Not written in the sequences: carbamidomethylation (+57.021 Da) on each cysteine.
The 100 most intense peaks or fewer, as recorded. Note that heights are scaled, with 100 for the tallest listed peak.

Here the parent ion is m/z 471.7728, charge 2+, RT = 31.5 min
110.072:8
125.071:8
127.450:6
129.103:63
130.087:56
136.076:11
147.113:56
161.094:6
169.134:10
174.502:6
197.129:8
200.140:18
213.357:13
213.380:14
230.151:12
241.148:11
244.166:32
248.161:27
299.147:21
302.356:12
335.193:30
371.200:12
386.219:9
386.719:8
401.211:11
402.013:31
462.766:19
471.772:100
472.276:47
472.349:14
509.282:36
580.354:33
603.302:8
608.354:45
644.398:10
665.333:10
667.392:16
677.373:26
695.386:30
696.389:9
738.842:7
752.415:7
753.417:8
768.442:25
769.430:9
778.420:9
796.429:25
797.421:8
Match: (fo)-NRPIVSTK (confidence 85%) or something else (confidence 15%)
PTMs: formylation on the N-terminus | Formula: C40H71N13O13 | Theoretical neutral mass: 941.5294 Da | Explained intensity: 70% | Backbone bonds with an ion: 5 of 7 | Taxon: Saccharomyces cerevisiae | Neutral mass: 941.531 Da | Residues whose order the peaks leave open: N1-R2, P3-I4
Matched peaks: 129.103 = y1-H2O+ | 130.087 = y1-NH3+ | 147.113 = y1+ | 230.151 = y2-H2O+ | 248.161 = y2+ | 299.147 = b2+ | 335.193 = y3+ | 462.766 = precursor-H2O++ | 471.772 = precursor++ | 472.276 = precursor++ 13C | 509.282 = b4+ | 580.354 = a5+ | 608.354 = b5+ | 644.398 = y6+ | 667.392 = a6+ | 677.373 = b6-H2O+ | 695.386 = b6+ | 696.389 = b6+ 13C | 768.442 = a7+ | 778.420 = b7-H2O+ | 796.429 = b7+

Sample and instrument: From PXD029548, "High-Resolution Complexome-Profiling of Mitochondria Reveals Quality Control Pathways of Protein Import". The origin of the sample is Saccharomyces cerevisiae. The sample: material: isolated mitochondria; extract: digitonin-solubilised protein complexes, blue native gel slice; fraction: gel slice 113. Peptides were generated by digestion with trypsin. MS used: Orbitrap Exploris 480.